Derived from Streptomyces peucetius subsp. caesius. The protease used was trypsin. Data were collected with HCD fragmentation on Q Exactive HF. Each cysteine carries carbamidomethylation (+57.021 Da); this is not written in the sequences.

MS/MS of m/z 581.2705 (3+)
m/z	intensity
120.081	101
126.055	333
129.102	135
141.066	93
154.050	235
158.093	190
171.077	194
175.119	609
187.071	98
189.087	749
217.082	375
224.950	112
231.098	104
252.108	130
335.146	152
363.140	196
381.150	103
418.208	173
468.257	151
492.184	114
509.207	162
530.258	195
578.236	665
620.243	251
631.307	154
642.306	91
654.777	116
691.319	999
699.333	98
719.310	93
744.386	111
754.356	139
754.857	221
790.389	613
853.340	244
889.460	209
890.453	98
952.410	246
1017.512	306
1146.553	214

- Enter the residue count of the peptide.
  15 amino acid residues.

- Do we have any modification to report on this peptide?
  The answer is no.

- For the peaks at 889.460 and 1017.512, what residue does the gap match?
  The interval measures 128.052 and matches glutamine (Q), residue mass 128.059.

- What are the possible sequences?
  SEQGGHEQVVLCQDR, confident

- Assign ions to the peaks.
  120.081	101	none
126.055	333	none
129.102	135	none
141.066	93	none
154.050	235	none
158.093	190	y1-NH3
171.077	194	none
175.119	609	y1
187.071	98	none
189.087	749	a2
217.082	375	b2
224.950	112	none
231.098	104	none
252.108	130	int GGH
335.146	152	none
363.140	196	b7^2
381.150	103	int GGHE
418.208	173	y3
468.257	151	none
492.184	114	none
509.207	162	none
530.258	195	none
578.236	665	y4
620.243	251	none
631.307	154	none
642.306	91	y10^2
654.777	116	none
691.319	999	y5
699.333	98	y12^2
719.310	93	none
744.386	111	none
754.356	139	y13-H2O^2
754.857	221	y13-NH3^2
790.389	613	y6
853.340	244	b8
889.460	209	y7
890.453	98	none
952.410	246	b9
1017.512	306	y8
1146.553	214	y9

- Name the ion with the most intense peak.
  Ion: y5. m/z: 691.319. Corresponds to the last 5 residues (LCQDR), charge 1+.

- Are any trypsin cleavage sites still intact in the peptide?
  Zero missed sites.